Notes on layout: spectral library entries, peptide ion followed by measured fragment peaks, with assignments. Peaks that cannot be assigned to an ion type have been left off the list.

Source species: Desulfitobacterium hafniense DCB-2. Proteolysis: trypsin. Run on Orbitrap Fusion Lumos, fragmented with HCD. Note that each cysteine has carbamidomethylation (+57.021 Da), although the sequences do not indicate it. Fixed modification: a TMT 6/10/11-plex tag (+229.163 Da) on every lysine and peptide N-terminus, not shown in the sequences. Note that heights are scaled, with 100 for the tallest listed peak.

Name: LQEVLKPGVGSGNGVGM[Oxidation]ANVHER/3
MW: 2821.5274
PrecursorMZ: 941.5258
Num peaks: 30
110.0723 11 immonium H
175.1205 18 y1
230.1722 100 tag ion
304.1642 8 y2
315.2623 15 a1
343.2578 19 b1
357.1789 4 int(QEV)
424.1966 5 y3-NH3
441.2253 11 y3
471.3170 24 b2
540.2946 6 y4
572.3662 7 a3
585.3927 35 b6++
600.3617 40 b3
662.4303 7 b8++
671.4369 10 a4
699.4313 31 b4
711.9677 7 b9++
725.3737 11 y6
740.4737 6 b10++
812.5152 24 b5
865.4325 15 y8-CH4SO
869.5247 9 b13++
920.1913 16 prec-CH4SO+++
964.5013 5 y9-CH4SO
976.0769 5 b16++
1021.5236 11 y10-CH4SO
1169.7766 14 b6
1336.6444 16 y14-CH4SO
1589.7904 36 y17-CH4SO
Confidence in the match: 99%

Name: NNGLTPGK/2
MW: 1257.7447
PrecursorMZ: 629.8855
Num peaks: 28
171.1144 1 int(GL)
230.1723 80 tag ion
272.1634 1 int(GLT)
285.1581 2 int(NGL)
316.2213 11 a1
344.2165 24 b1
376.2795 21 y1
430.2654 9 a2
433.3011 9 y2
458.2606 19 b2
487.2876 6 a3
498.2561 3 b3-NH3
512.3442 2 y3-H2O
515.2825 37 b3
530.3552 100 y3
611.3406 5 b4-NH3
613.3941 2 y4-H2O
620.8806 2 prec-H2O++
621.3725 13 prec-NH3++
701.4207 11 a5
711.4055 4 b5-H2O
712.3903 5 b5-NH3
729.4156 39 b5
744.4889 4 y5
801.5098 8 y6
883.4897 3 b7
898.5250 1 y7-NH3
915.5533 7 y7
Confidence in the match: 99%